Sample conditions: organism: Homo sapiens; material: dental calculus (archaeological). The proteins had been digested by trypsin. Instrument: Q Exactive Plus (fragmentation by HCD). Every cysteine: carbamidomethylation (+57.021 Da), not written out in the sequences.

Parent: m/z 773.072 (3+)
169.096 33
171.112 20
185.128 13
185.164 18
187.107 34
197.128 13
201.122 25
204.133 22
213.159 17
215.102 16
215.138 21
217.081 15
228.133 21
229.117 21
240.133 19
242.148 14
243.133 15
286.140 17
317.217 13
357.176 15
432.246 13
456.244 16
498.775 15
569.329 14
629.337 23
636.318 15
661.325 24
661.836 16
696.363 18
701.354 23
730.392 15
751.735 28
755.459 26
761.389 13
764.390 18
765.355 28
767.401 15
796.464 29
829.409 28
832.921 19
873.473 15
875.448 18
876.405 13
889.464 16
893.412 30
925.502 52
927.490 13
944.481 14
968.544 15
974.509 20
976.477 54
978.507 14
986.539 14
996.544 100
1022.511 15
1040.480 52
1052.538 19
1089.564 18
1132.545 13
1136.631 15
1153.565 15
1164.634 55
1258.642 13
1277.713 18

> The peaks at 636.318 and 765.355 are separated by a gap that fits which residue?
The difference is 129.037, which corresponds to glutamate (E), residue mass 129.043.

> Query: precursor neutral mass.
Mass (neutral) 2316.194 Da, computed as (m/z − 1.00728) × 3.

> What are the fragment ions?
204.133 (y2 +GK), 636.318 (y5 +M[Oxidation]RE), 765.355 (y6 +E), 893.412 (y7 +Q), 1040.480 (y8 +F), 1153.565 (y9 +I), 661.325 (y11++ +PA), 228.133 (b2 +VQ), 796.464 (b7), 925.502 (b8 +E), 996.544 (b9 +A), 498.775 (b9++), 1164.634 (b11 +PA), 1277.713 (b12 +I), 187.107 (y2-NH3), 701.354 (y6-CH4SO), 829.409 (y7-CH4SO), 976.477 (y8-CH4SO), 1089.564 (y9-CH4SO), 968.544 (a9), 1136.631 (a11), 751.735 (precursor-CH4SO+++), 240.133 (int(APA))

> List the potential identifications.
VQLRALDEAPAIFQEM[Oxidation]REGK (confidence 0.99)

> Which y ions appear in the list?
y2, y5, y6, y7, y8, y9 and y11.